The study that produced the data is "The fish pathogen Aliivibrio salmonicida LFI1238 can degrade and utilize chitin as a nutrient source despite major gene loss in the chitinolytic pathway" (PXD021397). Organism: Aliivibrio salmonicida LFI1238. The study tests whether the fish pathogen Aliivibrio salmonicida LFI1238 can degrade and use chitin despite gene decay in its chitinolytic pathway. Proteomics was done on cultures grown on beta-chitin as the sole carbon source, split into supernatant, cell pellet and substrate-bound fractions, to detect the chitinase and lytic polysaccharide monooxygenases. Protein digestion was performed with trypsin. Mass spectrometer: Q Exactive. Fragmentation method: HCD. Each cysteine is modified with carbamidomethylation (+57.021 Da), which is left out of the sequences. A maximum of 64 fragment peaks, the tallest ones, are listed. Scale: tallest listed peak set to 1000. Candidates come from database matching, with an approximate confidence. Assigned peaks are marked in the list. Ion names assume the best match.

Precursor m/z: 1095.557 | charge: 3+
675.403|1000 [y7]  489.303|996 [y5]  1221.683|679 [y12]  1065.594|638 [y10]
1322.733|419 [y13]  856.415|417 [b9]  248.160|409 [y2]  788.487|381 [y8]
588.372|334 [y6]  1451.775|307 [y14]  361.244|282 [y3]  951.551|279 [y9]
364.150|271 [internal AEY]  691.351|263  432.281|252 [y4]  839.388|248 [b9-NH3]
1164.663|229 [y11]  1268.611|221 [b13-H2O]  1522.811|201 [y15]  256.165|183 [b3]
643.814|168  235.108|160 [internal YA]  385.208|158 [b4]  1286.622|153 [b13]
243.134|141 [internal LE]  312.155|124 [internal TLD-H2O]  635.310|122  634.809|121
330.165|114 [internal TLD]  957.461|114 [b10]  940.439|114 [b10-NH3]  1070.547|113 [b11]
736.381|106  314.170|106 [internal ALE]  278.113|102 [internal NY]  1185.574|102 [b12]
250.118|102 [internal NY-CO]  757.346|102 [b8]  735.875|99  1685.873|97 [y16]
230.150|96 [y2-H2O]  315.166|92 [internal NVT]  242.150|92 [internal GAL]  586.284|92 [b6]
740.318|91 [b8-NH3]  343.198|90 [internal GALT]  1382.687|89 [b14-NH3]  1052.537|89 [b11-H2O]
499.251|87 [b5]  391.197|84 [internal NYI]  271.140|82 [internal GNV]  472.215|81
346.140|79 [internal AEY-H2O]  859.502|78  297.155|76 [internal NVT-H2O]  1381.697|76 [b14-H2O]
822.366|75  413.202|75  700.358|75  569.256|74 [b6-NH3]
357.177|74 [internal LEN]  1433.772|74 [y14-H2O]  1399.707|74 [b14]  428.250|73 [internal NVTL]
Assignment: AALENSGNVTLDTIAEYAETGVNYISVGALTK [99%]
Intensity explained: 90% | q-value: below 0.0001 | Species: Aliivibrio salmonicida | Precursor neutral mass: 3283.649 Da | Residues the ladder does not order: A1-L3, G7-N8, A15-E16, T31-K32